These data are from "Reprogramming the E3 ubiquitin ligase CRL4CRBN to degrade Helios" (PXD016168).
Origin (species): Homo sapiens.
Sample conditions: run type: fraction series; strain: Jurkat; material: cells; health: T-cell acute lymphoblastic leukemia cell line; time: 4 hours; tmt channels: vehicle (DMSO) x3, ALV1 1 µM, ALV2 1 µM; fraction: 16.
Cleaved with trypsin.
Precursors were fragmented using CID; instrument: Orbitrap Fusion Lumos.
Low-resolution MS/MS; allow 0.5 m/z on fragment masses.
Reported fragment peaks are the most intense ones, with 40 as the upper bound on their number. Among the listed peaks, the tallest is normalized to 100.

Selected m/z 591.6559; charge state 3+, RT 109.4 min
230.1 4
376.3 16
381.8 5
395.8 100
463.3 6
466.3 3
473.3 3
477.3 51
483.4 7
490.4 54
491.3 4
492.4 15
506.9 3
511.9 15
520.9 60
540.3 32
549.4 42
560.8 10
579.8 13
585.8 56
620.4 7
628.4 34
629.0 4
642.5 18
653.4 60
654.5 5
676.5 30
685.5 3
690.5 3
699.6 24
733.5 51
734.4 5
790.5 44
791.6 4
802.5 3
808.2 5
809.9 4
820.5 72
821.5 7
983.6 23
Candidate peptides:
#1 [TMT6plex]-YFIHYSGWNK[TMT6plex] (prob. 99%)
PTMs: a TMT 6/10/11-plex tag on the N-terminus and a TMT 6/10/11-plex tag on K10; Theoretical neutral mass: 1771.9452 Da; Precursor mass error: +0.4 ppm; Bond coverage: 8 of 9; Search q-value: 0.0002; Protein's organism: Homo sapiens; Precursor neutral mass: 1771.946 Da; Residues whose order the peaks leave open: Y1-F2
Matched peaks:
376.3: y1+
395.8: b4++
473.3: y2-NH3+
477.3: b5++
483.4: y6-H2O++
490.4: y2+
491.3: y2+ isotope
492.4: y6++
511.9: b6-H2O++
520.9: b6++
540.3: b2+
549.4: b7++
560.8: y7++
585.8: p-H2O+++
642.5: b8++
653.4: b3+
654.5: b3+ isotope
676.5: y3+
690.5: b9-H2O++
699.6: b9++
733.5: y4+
734.4: y4+ isotope
790.5: b4+
791.6: b4+ isotope
802.5: y5-H2O+
820.5: y5+
821.5: y5+ isotope
983.6: y6+